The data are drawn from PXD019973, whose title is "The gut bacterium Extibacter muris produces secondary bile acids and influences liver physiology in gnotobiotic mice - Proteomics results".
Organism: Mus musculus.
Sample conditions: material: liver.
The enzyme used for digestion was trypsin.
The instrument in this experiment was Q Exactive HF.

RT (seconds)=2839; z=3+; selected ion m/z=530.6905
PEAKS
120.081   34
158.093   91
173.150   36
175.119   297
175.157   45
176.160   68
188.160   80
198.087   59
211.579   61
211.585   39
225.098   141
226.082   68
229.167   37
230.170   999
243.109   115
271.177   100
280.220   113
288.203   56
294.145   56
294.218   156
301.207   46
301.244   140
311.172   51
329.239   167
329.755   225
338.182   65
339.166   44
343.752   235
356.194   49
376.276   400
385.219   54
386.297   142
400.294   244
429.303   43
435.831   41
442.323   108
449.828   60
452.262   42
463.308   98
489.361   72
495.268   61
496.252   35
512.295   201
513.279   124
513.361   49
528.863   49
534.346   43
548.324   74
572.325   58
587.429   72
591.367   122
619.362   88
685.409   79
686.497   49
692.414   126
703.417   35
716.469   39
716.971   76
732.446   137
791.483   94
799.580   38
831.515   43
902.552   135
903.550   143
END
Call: [+229.1629]-K[+229.1629]VIVTGASK[+229.1629]
Chance of being right: 99%
Alternative assignments: none found
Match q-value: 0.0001
From protein: 11-beta-hydroxysteroid dehydrogenase 1 (Hsd11b1, P50172)
Protein positions: 36-44
Order not shown by the fragments: none
Marked peaks: 230.17 is cleaved tag, 294.22 is b1(2+), 343.75 is b2(2+), 376.28 is y1, 400.29 is b3(2+), 449.83 is b4(2+), 463.31 is y2, 528.86 is b6(2+), 534.35 is y3, 587.43 is b1, 591.37 is y4, 686.50 is b2, 692.41 is y5, 791.48 is y6, 799.58 is b3